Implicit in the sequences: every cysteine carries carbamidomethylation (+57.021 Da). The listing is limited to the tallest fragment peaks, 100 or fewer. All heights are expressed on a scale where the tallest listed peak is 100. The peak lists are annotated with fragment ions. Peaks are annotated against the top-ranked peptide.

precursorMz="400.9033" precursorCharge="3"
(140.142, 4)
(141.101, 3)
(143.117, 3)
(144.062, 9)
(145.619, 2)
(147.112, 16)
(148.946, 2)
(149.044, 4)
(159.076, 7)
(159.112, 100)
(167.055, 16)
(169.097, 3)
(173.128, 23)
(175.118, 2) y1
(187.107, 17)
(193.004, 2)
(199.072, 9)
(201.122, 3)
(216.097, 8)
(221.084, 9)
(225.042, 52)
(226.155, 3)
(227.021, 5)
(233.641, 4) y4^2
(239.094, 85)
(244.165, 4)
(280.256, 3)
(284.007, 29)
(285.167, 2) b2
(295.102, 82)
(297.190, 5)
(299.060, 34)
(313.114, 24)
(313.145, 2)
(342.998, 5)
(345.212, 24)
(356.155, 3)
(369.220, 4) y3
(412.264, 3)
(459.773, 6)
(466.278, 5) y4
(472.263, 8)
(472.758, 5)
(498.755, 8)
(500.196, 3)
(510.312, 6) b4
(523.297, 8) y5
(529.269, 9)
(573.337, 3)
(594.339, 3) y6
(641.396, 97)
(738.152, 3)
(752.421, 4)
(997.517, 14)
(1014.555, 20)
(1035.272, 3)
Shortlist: {"QRPKPAGPPPR": "90%"}
PTMs: none
Molecular formula: C53H89N19O13
Share of listed intensity explained: 4%
Backbone bonds with an ion: 7 of 10
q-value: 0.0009

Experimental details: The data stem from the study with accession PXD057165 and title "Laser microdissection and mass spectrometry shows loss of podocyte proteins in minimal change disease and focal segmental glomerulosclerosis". In terms of species, the sample is from Homo sapiens. Sample conditions: material: kidney glomeruli (laser-microdissected, FFPE biopsy); clinical group: control (time zero kidney transplant). Protease: trypsin. Source instrument: Q Exactive.